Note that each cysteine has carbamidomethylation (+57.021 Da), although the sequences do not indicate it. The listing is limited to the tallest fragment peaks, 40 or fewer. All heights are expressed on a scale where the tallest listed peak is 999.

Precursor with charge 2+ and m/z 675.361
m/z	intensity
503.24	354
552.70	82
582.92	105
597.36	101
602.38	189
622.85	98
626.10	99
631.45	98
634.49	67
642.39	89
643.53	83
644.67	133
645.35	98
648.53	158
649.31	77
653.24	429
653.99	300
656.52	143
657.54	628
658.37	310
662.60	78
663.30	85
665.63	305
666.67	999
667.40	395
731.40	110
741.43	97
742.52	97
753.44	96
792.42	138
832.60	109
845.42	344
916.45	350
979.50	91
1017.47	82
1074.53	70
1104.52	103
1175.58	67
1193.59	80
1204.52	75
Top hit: RLTPEQYSVTR
Confidence: 98%
PTMs: none
Molecular formula: C58H96N18O19
Calculated monoisotopic mass: 1348.7099 Da
Cleavages seen: 4 of 10
Observed mass: 1348.707 Da
Marked peaks:
753.44 → y6
979.50 → y8
1193.59 → y10
597.36 → b5
1074.53 → b9
666.67 → precursor-H2O++

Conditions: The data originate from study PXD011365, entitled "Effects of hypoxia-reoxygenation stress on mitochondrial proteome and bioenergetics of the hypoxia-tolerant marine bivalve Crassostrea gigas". The sample was taken from Magallana gigas. Recorded for this sample: material: gill mitochondria; extract: phosphoprotein-enriched mitochondrial proteins. Protease used: trypsin. Fragment m/z values are accurate only to about 0.5.